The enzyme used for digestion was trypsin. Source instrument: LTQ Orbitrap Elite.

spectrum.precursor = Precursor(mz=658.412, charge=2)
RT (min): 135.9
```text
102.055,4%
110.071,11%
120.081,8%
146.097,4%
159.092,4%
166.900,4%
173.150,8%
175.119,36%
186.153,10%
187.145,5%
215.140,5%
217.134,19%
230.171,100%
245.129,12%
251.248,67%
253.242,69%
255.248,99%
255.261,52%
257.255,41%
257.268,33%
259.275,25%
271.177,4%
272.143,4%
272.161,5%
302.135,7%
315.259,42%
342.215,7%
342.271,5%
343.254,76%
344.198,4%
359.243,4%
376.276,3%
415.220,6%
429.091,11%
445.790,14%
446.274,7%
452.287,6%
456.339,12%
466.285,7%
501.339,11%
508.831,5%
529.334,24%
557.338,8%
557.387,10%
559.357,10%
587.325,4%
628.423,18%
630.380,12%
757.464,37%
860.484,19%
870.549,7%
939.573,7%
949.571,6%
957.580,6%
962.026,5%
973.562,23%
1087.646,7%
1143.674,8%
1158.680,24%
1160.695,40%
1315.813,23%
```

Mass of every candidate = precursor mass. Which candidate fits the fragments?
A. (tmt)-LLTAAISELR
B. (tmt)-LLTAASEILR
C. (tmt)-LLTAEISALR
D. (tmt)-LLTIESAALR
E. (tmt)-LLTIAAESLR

C - (tmt)-LLTAEISALR. In terms of matched b and y ions, the counts are 7 for A, 7 for B, 13 for C, 8 for D and 6 for E.

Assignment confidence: 99%
Fragment annotation:
175.119: y1
359.243: y3
446.274: y4
559.357: y5
860.484: y8
973.562: y9
343.254: b1
456.339: b2
557.387: b3
628.423: b4
757.464: b5
870.549: b6
957.580: b7
271.177: y2-NH3
342.215: y3-NH3
939.573: b7-H2O
315.259: a1
1315.813: prec
272.161: internal ISA
302.135: internal TAE
415.220: internal LTAE
102.055: immonium E
230.171: cleaved tag